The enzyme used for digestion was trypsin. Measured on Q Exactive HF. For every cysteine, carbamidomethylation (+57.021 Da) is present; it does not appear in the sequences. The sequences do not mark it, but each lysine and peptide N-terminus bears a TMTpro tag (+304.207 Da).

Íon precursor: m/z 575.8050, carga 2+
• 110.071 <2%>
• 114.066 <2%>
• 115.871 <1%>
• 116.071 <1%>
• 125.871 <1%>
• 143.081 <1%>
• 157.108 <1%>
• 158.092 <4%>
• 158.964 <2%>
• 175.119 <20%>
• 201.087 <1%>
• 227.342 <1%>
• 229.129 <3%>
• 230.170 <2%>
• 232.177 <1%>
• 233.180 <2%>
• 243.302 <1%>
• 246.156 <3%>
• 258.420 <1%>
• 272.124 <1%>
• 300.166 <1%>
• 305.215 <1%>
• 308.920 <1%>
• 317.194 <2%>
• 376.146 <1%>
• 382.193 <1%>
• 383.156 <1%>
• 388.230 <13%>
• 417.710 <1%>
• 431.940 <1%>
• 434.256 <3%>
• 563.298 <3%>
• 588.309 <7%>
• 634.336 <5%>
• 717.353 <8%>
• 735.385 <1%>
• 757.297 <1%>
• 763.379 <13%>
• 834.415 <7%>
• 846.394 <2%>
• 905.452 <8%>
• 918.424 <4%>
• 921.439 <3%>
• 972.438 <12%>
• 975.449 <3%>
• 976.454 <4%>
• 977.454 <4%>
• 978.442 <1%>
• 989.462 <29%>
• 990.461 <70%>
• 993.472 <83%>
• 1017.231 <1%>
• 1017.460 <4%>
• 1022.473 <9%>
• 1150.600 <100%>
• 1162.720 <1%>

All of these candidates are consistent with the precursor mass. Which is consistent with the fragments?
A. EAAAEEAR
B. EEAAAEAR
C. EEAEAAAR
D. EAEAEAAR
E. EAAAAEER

EEAEAAAR, candidate C. Matched ions (b and y): 5 for A, 8 for B, 12 for C, 8 for D and 3 for E.

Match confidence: high, 99%
Annotated peaks:
| m/z | ion |
|---|---|
| 1150.60 | precursor |
| 175.12 | y(1) |
| 388.23 | y(4) |
| 763.38 | b(4) |
| 905.45 | b(6) |
| 717.35 | y(7) |
| 588.31 | y(6) |
| 834.42 | b(5) |
| 634.34 | b(3) |
| 158.09 | y(1)-NH3 |
| 563.30 | b(2) |
| 434.26 | b(1) |
| 229.13 | y(2)-NH3 |
| 246.16 | y(2) |
| 317.19 | y(3) |
| 272.12 | internal AEA |
| 735.39 | a(4) |
| 305.22 | intact tag |
| 157.11 | y(1)-H2O |
| 300.17 | y(3)-NH3 |